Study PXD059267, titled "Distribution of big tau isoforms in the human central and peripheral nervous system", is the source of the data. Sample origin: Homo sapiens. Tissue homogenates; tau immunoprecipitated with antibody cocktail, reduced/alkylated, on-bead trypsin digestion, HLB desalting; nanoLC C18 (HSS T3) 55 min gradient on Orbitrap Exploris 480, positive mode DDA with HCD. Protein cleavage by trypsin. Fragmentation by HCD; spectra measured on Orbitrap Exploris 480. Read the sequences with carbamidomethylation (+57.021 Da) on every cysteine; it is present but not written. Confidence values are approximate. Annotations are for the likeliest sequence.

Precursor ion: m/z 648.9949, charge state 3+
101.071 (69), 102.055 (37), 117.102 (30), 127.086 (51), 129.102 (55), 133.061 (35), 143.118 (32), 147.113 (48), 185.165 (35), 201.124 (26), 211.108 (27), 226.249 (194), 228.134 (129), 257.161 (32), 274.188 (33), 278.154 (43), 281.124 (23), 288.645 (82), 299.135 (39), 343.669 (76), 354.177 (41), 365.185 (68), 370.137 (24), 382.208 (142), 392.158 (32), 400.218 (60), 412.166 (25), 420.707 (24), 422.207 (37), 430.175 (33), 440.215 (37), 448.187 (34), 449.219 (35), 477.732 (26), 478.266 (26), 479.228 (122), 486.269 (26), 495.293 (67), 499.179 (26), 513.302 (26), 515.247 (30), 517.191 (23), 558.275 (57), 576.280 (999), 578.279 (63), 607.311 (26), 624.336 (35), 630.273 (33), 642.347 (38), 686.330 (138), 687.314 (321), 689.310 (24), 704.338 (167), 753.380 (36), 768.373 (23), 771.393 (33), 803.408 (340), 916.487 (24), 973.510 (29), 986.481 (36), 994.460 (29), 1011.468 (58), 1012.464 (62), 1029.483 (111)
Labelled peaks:
ion	m/z
y(1)	147.113
y(2)	278.154
y(3)	365.185
y(4)	422.207
y(5)	479.228
y(6)	576.280
y(6)++	288.645
y(7)	704.338
y(8)	803.408
y(9)	916.487
y(10)	973.510
b(3)	400.218
b(4)	513.302
b(5)	642.347
b(6)	771.393
b(10)	1029.483
b(10)++	515.247
y(1)-H2O	129.102
y(6)-H2O	558.275
y(7)-H2O	686.330
y(7)-NH3	687.314
y(7)-H2O++	343.669
b(2)-H2O	211.108
b(3)-H2O	382.208
b(4)-H2O	495.293
b(5)-H2O	624.336
b(6)-H2O	753.380
b(7)-H2O++	420.707
b(8)-H2O++	449.219
b(9)-H2O++	477.732
b(10)-H2O	1011.468
b(10)-NH3	1012.464
a(1)	102.055
a(2)	201.124
internal VQ	228.134
internal PGGS	299.135
internal PGGSM	430.175
imm. Q	101.071
Proposed sequence: EVK(carb)LEESGGGLVQPGGSMK, fairly confident, 85%
Formula: C81H137N23O30S; Calculated monoisotopic mass: 1943.9622 Da; Backbone bonds with an ion: 14 of 18; Measured neutral mass: 1943.963 Da; Order not fixed by the main ion series: E1-K3, S7-G9